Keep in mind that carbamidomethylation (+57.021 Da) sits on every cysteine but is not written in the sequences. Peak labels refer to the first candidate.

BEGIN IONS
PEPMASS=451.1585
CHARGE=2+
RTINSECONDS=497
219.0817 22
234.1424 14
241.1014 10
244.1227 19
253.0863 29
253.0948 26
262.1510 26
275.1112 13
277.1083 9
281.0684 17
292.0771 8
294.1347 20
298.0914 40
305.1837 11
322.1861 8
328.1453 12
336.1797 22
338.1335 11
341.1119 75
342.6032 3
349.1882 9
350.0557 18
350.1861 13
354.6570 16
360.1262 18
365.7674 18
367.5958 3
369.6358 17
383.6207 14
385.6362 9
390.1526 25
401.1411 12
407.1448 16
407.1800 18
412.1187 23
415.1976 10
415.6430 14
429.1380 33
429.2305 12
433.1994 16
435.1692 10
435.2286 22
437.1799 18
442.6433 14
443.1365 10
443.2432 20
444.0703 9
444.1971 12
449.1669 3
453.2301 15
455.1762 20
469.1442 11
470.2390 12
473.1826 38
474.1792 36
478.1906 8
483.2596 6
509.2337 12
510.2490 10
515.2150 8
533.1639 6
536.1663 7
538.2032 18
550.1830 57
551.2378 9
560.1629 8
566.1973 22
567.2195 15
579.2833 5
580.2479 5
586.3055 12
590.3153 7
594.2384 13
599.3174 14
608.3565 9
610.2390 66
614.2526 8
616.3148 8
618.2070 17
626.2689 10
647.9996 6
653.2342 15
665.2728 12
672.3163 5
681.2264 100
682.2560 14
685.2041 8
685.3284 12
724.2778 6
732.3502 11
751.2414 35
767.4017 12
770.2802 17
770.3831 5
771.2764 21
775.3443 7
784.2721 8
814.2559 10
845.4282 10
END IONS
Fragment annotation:
473.1826 → y4
610.2390 → y5 +H
770.2802 → y6 +C
385.6362 → y6^2
292.0771 → b2 +MC
429.1380 → b3 +H
566.1973 → b4 +H
681.2264 → b5 +D
341.1119 → b5^2
455.1762 → y4-H2O
401.1411 → a3
538.2032 → a4
653.2342 → a5
442.6433 → parent-NH3^2
390.1526 → internal HHD
550.1830 → internal CHHD
Leading candidate: MCHHDMA - 0.95
Modifications: only the fixed ones
Chemical formula: C34H52N12O11S3
Calculated mass: 900.3041 Da
Precursor mass error: -1.8 ppm
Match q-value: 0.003
Protein match: Ubiquinol oxidase subunit 2 (qoxA, A0A0H3C994)
Location: 297-303
Taxon: Caulobacter vibrioides
Peptide ends: one end was not made by the enzyme
Residues whose order the peaks leave open: M6-A7

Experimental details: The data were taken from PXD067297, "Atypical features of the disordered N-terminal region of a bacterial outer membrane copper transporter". Taxon: Caulobacter vibrioides NA1000. Sample conditions: strain: NA1000; medium: PYE. The digestion used trypsin. Tandem mass spectra were obtained on timsTOF Pro.